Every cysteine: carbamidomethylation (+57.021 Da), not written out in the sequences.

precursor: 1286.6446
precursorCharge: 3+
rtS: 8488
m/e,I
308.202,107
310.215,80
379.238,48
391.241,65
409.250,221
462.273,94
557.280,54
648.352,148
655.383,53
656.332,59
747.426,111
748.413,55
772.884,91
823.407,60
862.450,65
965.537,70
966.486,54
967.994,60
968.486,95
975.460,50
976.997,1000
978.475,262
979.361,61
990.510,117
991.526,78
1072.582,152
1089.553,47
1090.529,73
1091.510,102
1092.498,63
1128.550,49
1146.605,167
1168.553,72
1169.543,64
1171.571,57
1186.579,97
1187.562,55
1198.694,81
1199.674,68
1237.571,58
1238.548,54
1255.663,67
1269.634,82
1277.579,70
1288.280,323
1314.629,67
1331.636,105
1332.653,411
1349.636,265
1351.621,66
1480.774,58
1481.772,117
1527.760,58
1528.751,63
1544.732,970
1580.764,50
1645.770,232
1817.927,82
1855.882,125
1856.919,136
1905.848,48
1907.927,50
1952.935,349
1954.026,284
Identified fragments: 462.273 (y4) | 648.352 (y5 +W) | 747.426 (y6 +V) | 862.450 (y7 +D) | 990.510 (y8 +Q) | 1089.553 (y9 +V) | 1146.605 (y10 +G) | 1332.653 (y11 +W) | 1544.732 (y13 +PD) | 772.884 (y13++) | 1645.770 (y14 +T) | 823.407 (y14++) | 976.997 (y17++ +PPL) | 1186.579 (b13) | 1349.636 (b14 +Y) | 1905.848 (b19) | 967.994 (y17-H2O++) | 968.486 (y17-NH3++) | 1091.510 (y19-H2O++) | 1168.553 (b13-H2O) | 1169.543 (b13-NH3) | 1331.636 (b14-H2O) | 1527.760 (b16-H2O) | 1528.751 (b16-NH3) | 308.202 (PPL internal) | 310.215 (PVI internal) | 409.250 (PPLT internal) | 557.280 (PVISC internal)
Candidate: SNGLGPVMSGNTAYPVISCPPLTPDWGVQDVWSSLR - good
Calculated monoisotopic mass: 3856.8553 Da
Matched intensity: 59%
Cleavages seen: 13 of 35
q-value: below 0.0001
From protein: Bifunctional phosphoribosylaminoimidazole carboxylase/phosphoribosylaminoimidazole succinocarboxamide synthetase (PAICS, P22234)
Order not fixed by the main ion series: S1-A13, P15-C19, P20-L22, P24-D25, S33-R36

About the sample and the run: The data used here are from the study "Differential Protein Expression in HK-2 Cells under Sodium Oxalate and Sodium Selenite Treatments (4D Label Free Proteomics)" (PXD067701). Species sampled: Homo sapiens. The sample was digested using trypsin. Fragment spectra were generated by HCD and measured on Q Exactive.